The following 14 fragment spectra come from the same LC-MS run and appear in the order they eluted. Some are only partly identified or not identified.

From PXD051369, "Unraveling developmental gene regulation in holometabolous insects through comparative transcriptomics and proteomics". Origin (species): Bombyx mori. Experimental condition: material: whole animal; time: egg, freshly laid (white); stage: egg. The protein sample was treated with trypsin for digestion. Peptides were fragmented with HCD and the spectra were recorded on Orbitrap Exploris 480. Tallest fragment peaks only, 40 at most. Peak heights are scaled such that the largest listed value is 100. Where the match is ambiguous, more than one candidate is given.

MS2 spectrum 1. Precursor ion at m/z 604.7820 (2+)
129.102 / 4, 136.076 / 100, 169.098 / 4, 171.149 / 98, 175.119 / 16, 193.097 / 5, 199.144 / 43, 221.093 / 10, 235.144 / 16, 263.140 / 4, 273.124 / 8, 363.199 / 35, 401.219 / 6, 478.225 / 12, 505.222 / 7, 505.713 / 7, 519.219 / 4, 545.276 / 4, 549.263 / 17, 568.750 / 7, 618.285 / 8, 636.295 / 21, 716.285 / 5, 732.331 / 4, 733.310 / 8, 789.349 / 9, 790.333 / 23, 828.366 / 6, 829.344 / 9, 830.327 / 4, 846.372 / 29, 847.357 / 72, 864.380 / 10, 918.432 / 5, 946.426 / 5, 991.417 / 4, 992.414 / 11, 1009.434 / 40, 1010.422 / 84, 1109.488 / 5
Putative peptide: VVYGGN(-17.03)SADSTR (0.75); or another sequence or form (0.25)
Peak annotations: 136.076: immonium Y, 171.149: a2, 175.119: y1, 193.097: int. YG-CO, 199.144: b2, 221.093: int. YG, 235.144: int. VY-CO, 263.140: int. VY, 363.199: y3, 401.219: b4-H2O, 478.225: y4, 505.713: y10++, 549.263: y5, 618.285: y6-H2O, 636.295: y6, 716.285: y7-NH3, 733.310: y7, 790.333: y8, 829.344: b9-NH3, 830.327: y9-NH3, 846.372: b9, 847.357: y9, 992.414: y10-H2O, 1010.422: y10, 1109.488: y11

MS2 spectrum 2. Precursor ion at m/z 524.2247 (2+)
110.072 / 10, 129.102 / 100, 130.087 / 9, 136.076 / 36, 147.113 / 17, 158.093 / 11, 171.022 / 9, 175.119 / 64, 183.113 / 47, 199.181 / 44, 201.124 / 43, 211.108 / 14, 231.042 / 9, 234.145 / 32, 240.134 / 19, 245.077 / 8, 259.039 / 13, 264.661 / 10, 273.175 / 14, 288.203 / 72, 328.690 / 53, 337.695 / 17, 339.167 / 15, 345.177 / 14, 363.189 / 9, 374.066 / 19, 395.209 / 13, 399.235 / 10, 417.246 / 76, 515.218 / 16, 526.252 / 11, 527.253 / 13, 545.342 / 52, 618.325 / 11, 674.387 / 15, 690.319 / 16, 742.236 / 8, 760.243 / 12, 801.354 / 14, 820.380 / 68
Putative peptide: C(+39.99)DDEKELR (0.75); or another sequence or form (0.25)
Peak annotations: 158.093: y1-NH3, 175.119: y1, 231.042: a2, 245.077: int. DE, 259.039: b2, 264.661: y4-NH3++, 273.175: y4++, 288.203: y2, 328.690: y5-H2O++, 337.695: y5++, 374.066: b3, 395.209: y6++, 399.235: y3-H2O, 417.246: y3, 515.218: parent-H2O++, 545.342: y4, 674.387: y5, 742.236: b6-H2O, 760.243: b6

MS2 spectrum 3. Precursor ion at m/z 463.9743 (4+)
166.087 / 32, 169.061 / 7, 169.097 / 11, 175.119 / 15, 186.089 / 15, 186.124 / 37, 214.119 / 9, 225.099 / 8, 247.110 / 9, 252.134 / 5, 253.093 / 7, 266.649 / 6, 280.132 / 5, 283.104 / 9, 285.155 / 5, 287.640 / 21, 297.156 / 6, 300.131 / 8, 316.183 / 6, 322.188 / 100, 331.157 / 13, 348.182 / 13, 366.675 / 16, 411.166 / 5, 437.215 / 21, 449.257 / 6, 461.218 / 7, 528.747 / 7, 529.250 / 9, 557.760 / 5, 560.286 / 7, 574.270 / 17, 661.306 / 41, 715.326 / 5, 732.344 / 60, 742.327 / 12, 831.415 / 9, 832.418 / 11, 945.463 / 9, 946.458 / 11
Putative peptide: VM(+15.99)K(+57.02)QYGQNVASHDFR (0.60); or (+57.02)-VM(+15.99)KQYGQNVASHDFR (0.10); or another sequence or form (0.30)
Peak annotations for the leading candidate: 175.119: y1, 186.089: int. GQ, 186.124: int. NV-CO, 214.119: int. NV, 225.099: int. SH, 247.110: b2, 253.093: int. HD, 285.155: int. NVA, 287.640: y4++, 300.131: int. GQN, 322.188: y2, 331.157: y5++, 366.675: y6++, 411.166: int. ASHD, 437.215: y3, 461.218: int. M(+15.99)K(+57.02)Q, 528.747: y9-NH3++, 560.286: b4, 574.270: y4, 661.306: y5, 732.344: y6, 831.415: y7, 945.463: y8

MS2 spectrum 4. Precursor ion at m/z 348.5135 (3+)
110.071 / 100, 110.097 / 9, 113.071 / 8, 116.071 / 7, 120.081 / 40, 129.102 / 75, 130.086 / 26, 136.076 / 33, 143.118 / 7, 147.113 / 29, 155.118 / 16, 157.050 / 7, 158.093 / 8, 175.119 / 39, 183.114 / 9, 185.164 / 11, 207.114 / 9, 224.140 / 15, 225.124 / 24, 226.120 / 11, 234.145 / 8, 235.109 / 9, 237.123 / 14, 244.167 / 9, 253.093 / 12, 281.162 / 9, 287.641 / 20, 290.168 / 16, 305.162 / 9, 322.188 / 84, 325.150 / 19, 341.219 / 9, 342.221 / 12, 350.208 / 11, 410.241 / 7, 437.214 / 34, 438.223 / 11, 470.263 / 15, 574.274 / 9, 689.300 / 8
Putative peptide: (+26.02)-SKLDHDFR (0.90)
Bond coverage: 5 of 7
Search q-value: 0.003
Peak annotations: 110.071: immonium H, 120.081: immonium F, 158.093: y1-NH3, 175.119: y1, 224.140: b2-H2O, 225.124: b2-NH3, 253.093: int. DH, 287.641: y4++, 305.162: y2-NH3, 322.188: y2, 437.214: y3, 470.263: b4, 574.274: y4, 689.300: y5

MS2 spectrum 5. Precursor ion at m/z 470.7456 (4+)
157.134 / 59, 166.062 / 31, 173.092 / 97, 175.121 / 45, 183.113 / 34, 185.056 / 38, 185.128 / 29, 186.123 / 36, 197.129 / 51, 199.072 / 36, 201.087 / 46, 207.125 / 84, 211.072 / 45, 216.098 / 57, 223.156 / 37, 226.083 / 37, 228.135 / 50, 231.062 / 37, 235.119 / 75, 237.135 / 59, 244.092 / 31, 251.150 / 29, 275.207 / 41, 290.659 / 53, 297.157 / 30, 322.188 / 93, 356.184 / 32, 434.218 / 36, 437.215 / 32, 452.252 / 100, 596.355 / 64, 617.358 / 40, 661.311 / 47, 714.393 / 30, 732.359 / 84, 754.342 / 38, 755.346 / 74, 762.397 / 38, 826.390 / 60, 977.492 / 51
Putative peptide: INEPAQHLSGTN(+0.98)DNIKK (0.60); or another sequence or form (0.40)
Peak annotations: 228.135: b2, 275.207: y2, 617.358: y5, 762.397: y14++, 977.492: y9

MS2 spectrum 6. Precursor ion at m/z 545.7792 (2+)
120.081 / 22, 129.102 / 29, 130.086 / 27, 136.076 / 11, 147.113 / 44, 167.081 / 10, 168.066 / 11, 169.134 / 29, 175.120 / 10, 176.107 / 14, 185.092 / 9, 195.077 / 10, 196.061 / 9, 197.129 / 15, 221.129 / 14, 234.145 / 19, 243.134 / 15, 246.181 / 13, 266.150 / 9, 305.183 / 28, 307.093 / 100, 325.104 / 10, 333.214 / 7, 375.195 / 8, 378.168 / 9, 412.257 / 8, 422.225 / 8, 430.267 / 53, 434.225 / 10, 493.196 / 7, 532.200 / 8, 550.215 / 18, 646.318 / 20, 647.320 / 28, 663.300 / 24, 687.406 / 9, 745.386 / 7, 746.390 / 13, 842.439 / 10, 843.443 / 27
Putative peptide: FTPVLENN(+0.98)R (0.60); or FTPVLEN(+0.98)NR (0.15); or another sequence or form (0.25)
Peak annotations for the leading candidate: 120.081: immonium F, 175.120: y1, 221.129: a2, 646.318: y5, 745.386: y6, 842.439: y7

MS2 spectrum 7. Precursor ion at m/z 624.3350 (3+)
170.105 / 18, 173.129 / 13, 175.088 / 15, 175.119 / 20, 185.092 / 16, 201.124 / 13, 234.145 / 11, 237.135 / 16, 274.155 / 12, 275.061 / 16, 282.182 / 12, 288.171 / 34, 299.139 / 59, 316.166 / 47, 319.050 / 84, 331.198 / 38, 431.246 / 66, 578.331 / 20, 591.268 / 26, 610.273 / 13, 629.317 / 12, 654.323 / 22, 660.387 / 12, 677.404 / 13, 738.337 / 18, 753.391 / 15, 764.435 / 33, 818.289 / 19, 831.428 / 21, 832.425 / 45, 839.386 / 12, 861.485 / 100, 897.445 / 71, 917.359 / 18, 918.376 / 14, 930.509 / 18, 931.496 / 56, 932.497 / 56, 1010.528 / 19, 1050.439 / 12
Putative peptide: KGQNPEVSGIPSVK(+27.99)QFK (0.25); or KGQNPEVSGIPSVKQFK(+27.99) (0.15); or another sequence or form (0.60)
Peak annotations for the leading candidate: 431.246: y7++, 578.331: y4, 654.323: b6, 677.404: y5, 753.391: b7, 764.435: y6, 861.485: y7, 897.445: b9, 1010.528: b10

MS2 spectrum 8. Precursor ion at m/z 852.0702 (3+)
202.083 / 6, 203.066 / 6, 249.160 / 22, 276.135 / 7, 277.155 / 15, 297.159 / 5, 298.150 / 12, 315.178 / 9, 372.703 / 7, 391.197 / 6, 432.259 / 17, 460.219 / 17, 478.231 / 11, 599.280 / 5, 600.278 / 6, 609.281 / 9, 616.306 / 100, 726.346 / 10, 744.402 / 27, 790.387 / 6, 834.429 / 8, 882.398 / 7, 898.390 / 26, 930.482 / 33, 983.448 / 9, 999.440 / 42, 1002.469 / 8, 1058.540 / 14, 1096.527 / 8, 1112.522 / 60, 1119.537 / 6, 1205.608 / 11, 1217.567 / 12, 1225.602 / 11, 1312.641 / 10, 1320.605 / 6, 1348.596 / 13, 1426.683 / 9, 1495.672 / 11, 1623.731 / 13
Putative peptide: DSLNGFRPDNTMFQWKPSQER as its M+1 isotope (0.99)
Elemental formula: C111H165N33O35S
Bond coverage: 10 of 20
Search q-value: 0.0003
From protein: Vitelline membrane protein P90 (vmp90, R4I4E8)
Position in protein: 596-616
Peak annotations: 203.066: b2, 276.135: int. FQ, 372.703: y6++, 599.280: y5-NH3, 600.278: b11-H2O++, 609.281: b11++, 616.306: y5, 744.402: y6, 790.387: b7, 930.482: y7, 1002.469: b9, 1058.540: y8, 1119.537: y18++, 1205.608: y9, 1217.567: b11, 1320.605: a12, 1348.596: b12, 1495.672: b13, 1623.731: b14

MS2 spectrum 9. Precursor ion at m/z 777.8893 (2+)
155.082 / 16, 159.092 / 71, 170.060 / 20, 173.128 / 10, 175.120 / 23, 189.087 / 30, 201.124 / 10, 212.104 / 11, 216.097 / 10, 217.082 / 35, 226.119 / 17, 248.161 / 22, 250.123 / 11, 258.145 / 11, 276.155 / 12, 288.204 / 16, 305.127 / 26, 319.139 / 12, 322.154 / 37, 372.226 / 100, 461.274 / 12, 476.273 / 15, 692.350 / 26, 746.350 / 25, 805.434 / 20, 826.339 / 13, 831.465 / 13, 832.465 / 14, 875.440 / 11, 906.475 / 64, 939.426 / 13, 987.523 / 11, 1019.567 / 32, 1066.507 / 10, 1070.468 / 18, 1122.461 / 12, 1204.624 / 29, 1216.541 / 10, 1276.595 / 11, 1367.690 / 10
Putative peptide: SEGNFLTLSESIEK as its M+1 isotope (0.90)
Elemental formula: C67H108N16O26
Bond coverage: 7 of 13
Peak annotations: 189.087: a2, 217.082: b2, 258.145: y2-H2O, 276.155: y2, 319.139: int. GNF, 476.273: y4, 692.350: y6, 805.434: y7, 906.475: y8, 1019.567: y9

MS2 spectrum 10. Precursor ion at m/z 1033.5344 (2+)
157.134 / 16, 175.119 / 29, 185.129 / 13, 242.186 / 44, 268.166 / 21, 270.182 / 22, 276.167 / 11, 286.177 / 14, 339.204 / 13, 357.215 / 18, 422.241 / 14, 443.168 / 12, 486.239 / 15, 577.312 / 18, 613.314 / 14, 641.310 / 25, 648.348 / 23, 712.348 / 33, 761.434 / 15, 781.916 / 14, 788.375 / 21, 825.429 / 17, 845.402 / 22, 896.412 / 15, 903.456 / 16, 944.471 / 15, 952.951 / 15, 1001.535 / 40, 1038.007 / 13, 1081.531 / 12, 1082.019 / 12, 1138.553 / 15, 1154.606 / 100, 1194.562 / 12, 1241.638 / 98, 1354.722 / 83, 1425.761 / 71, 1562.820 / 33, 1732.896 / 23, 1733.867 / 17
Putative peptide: (+57.02)-IVSM(+15.99)HALSPIVYMNYVR (0.75); or another sequence or form (0.25)
Peak annotations: 157.134: int. AL-CO, 175.119: y1, 185.129: int. AL, 242.186: a2, 270.182: b2, 339.204: b3-H2O, 357.215: b3, 486.239: b4-H2O, 577.312: b5-CH4SO, 613.314: a5, 641.310: b5, 648.348: b6-CH4SO, 712.348: b6, 761.434: b7-CH4SO, 781.916: y13++, 825.429: b7, 845.402: y6, 944.471: y7, 1001.535: parent-CH4SO++, 1154.606: y9, 1241.638: y10, 1354.722: y11, 1425.761: y12, 1562.820: y13, 1732.896: y15-CH4SO

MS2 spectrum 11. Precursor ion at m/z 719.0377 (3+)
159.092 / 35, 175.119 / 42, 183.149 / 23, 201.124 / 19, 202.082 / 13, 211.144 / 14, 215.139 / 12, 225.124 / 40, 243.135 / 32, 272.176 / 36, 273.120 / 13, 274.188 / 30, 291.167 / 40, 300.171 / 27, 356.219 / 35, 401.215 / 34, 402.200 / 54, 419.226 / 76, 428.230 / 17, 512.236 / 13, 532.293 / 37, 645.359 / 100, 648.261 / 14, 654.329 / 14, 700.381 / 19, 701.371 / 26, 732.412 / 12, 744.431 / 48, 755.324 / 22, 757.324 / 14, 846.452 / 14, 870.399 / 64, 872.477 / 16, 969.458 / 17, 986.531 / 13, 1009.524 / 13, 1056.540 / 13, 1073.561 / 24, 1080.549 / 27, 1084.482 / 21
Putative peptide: LPEWQTDPLSNQVLEEVR as its M+2 isotope (0.99)
Elemental formula: C95H149N25O32
Bond coverage: 10 of 17
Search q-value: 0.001
From protein: Uncharacterized protein (A0A8R1WLT4)
Position in protein: 378-395
Peak annotations: 159.092: immonium W, 175.119: y1, 183.149: a2, 201.124: int. LS, 202.082: int. SN, 211.144: b2, 215.139: int. LE-CO, 225.124: int. LE-H2O, 243.135: int. LE, 274.188: y2, 428.230: y7-NH3++, 645.359: y5, 654.329: b5, 744.431: y6, 870.399: b7, 872.477: y7, 986.531: y8, 1056.540: y9-NH3, 1073.561: y9, 1080.549: b9

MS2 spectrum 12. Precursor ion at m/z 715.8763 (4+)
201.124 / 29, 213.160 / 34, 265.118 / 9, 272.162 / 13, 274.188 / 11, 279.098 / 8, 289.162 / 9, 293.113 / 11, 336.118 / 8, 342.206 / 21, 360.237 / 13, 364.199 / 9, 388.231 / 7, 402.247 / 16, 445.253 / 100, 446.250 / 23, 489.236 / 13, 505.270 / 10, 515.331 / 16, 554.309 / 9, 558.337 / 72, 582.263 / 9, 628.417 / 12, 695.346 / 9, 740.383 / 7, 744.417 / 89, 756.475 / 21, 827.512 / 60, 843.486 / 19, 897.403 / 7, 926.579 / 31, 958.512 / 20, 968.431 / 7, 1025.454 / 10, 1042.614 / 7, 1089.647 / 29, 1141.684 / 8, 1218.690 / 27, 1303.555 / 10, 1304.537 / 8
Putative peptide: SLEYESQGQGSIVQNVVNNLIIDK(+57.02)R (0.40); or another sequence or form (0.60)
Peak annotations: 201.124: b2, 360.237: y2, 1042.614: y8, 1141.684: y9

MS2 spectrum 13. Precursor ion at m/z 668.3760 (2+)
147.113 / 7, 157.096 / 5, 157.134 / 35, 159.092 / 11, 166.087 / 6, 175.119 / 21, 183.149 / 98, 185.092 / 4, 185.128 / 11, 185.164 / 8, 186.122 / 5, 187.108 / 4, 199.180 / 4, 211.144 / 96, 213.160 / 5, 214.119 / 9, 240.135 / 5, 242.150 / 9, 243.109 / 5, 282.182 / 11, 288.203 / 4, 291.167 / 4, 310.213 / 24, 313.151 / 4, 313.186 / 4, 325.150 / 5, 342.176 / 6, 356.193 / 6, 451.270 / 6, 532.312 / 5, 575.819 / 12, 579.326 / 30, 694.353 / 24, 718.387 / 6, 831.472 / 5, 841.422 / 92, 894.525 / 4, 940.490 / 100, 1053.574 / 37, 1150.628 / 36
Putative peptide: ALPLVFDQYLR as its M+1 isotope (0.99)
Elemental formula: C64H99N15O16
Bond coverage: 9 of 10
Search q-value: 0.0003
Peak annotations: 157.134: a2, 175.119: y1, 183.149: int. LP-CO, 185.128: b2, 185.164: int. LV-CO, 211.144: int. LP, 213.160: int. LV, 282.182: b3, 288.203: y2, 310.213: int. PLV, 451.270: y3, 575.819: y9++, 579.326: y4, 694.353: y5, 841.422: y6, 940.490: y7, 1053.574: y8, 1150.628: y9

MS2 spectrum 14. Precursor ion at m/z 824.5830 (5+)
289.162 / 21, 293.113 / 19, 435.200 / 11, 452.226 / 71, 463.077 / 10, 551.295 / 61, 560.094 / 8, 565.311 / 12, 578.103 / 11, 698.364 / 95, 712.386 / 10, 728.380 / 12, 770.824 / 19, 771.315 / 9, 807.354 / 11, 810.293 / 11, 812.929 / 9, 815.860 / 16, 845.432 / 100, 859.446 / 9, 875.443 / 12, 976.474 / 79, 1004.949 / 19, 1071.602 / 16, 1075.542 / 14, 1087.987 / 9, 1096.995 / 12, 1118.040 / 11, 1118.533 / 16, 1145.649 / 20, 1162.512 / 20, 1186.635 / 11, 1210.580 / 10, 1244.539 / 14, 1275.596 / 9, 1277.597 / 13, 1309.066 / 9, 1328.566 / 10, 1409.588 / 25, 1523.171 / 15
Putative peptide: IIYGDSTADTFK(+57.02)HHWYLEPSMYESDVMFFVYNR (0.10); or IIYGDSTADTFKH(+57.02)HWYLEPSMYESDVMFFVYNR (0.10); or IIYGDSTADTFKHH(+57.02)WYLEPSMYESDVMFFVYNR (0.10); or (+57.02)-IIYGDSTADTFKHHWYLEPSMYESDVMFFVYNR (0.05); or another sequence or form (0.65)
Peak annotations for the leading candidate: 289.162: y2, 293.113: int. YE, 435.200: y3-NH3, 452.226: y3, 551.295: y4, 698.364: y5, 845.432: y6, 976.474: y7, 1075.542: y8, 1118.040: b18++, 1118.533: b18++ isotope, 1275.596: b21++, 1277.597: y10